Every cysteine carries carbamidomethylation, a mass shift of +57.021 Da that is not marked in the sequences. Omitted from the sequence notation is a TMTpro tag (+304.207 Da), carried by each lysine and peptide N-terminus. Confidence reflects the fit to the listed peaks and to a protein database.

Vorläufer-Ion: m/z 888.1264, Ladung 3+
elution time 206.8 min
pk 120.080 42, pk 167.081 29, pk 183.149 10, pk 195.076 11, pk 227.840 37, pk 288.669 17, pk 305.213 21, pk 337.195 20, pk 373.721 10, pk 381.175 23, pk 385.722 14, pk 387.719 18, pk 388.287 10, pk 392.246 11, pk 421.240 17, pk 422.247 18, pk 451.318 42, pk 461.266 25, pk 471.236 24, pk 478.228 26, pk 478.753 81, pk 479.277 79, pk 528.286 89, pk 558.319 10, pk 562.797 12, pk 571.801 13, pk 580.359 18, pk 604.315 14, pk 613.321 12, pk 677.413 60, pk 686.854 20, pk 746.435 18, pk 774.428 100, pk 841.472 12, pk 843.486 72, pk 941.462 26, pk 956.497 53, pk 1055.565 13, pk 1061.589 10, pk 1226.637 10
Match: SSPPPADVSTFLAFPS[Phospho]PEK (99%)
Modifications: phosphorylation on S16; Formula: C107[13C]14H187N22[15N]4O38P; Theoretical neutral mass: 2661.3588 Da; Mass error: -0.5 ppm; Bond coverage: 9 of 18; Protein match: Ran GTPase-activating protein 1 (RANGAP1, P46060); Species: Homo sapiens; Specificity: one end was not made by the enzyme; Order not shown by the fragments: P3-A6, S9-F14, P15-S16
Marked peaks:
451.318,y1
580.359,y2
677.413,y3
941.462,y5
471.236,y5²⁺
392.246,b1
479.277,b2
841.472,b6
956.497,b7
1055.565,b8
746.435,y4-H3PO4
373.721,y4-H3PO4²⁺
843.486,y5-H3PO4
422.247,y5-H3PO4²⁺
1061.589,y7-H3PO4
461.266,b2-H2O
558.319,b3-H2O
381.175,int. PPAD
478.228,int. PPPAD
120.080,imm(F)
305.213,cleaved tag

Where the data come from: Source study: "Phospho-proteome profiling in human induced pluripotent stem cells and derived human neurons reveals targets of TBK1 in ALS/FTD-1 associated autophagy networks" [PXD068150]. Material from Homo sapiens was analysed. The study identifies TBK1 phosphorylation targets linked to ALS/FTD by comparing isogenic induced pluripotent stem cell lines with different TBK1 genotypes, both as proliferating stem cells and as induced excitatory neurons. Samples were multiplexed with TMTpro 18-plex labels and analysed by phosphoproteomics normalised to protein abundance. The sample: method: TMTpro 18-plex, Orbitrap HCD MS2. Digestion of the proteins employed trypsin. Peptide fragmentation: HCD.